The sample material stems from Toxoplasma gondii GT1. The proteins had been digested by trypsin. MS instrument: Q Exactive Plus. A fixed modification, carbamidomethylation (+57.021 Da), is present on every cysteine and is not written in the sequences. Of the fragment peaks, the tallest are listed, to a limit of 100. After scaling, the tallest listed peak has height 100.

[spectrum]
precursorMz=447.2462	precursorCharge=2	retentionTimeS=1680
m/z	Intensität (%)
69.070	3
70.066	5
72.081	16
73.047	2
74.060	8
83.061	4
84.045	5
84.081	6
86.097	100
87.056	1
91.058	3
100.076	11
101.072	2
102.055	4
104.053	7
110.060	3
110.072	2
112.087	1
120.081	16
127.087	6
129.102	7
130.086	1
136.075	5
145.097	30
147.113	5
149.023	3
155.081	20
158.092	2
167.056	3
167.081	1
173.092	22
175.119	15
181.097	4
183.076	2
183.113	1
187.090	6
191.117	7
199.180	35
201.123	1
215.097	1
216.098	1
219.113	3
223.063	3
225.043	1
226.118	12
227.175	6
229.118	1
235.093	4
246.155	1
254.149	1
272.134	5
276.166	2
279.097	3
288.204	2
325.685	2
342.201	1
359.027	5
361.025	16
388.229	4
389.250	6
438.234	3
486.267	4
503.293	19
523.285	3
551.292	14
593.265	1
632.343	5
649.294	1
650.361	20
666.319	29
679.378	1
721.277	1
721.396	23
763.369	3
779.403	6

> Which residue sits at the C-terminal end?
Arginine (R).

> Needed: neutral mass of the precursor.
892.478 Da, from (m/z − 1.00728) × 2.

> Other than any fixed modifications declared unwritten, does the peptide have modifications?
No, there is none to report.

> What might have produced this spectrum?
ATAFNTLR
Match confidence: 0.99
Also possible: none close

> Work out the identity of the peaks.
imm(T) 74.060
imm(L/I) 86.097
imm(N) 87.056
imm(R-NH3) 112.087
imm(F) 120.081
a2 145.097
b2-H2O 155.081
y1-NH3 158.092
b2 173.092
y1 175.119
AF-CO internal 191.117
NT internal 216.098
AF internal 219.113
b3-H2O 226.118
y2 288.204
y5(2+) 325.685
y3 389.250
y4-NH3 486.267
y4 503.293
y5 650.361
y6 721.396

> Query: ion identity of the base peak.
You are looking at imm(L/I) at m/z 86.097, which corresponds to the immonium ion of leucine or isoleucine.